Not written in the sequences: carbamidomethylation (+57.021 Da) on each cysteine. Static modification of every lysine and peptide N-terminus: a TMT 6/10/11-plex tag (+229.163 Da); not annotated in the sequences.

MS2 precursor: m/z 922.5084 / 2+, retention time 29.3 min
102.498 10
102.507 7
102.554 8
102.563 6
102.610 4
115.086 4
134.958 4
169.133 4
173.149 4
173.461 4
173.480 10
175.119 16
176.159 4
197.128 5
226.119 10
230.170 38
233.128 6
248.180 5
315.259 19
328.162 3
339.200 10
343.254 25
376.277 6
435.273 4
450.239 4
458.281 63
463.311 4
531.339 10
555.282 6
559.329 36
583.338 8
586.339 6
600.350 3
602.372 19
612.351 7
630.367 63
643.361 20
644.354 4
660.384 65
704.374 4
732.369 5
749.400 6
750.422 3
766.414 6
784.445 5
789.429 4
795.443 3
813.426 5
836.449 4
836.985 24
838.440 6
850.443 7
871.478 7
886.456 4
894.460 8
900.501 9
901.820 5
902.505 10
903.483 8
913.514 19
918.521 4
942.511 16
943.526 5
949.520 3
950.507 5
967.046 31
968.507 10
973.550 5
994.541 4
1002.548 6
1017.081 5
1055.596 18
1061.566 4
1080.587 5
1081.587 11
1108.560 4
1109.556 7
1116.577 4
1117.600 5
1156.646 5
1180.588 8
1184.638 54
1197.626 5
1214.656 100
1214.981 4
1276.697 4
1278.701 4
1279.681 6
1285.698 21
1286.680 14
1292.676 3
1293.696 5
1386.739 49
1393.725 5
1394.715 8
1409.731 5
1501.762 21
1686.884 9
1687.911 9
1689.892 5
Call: IDTAPGSALEPQLFR, probability 0.99
PTMs: only the fixed ones
Formula: C80[13C]4H135N20[15N]O25
Error: -1.1 ppm
Matched intensity: 62%
Cleavages seen: 12 of 14
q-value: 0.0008
Fragment annotation:
175.119,y1
226.119,internal PQ
230.170,cleaved tag
315.259,a1
339.200,internal PQL
343.254,b1
435.273,y3
458.281,b2
531.339,a3
555.282,internal PGSALE
559.329,b3
602.372,a4
612.351,b4-H2O
630.367,b4
660.384,y5
784.445,b6
789.429,y6
871.478,b7
902.505,y7
913.514,parent-H2O++
942.511,b8
973.550,y8
1055.596,b9
1117.600,y10
1156.646,a10
1184.638,b10
1197.626,y11-NH3
1214.656,y11
1285.698,y12
1386.739,y13
1501.762,y14

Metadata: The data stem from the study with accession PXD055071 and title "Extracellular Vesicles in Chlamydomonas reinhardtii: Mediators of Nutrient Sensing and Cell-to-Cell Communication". The sample comes from Chlamydomonas reinhardtii. Sample details: material: extracellular vesicles from culture medium. The peptides come from proteins digested with trypsin. How were the spectra acquired? On Orbitrap Fusion, using HCD.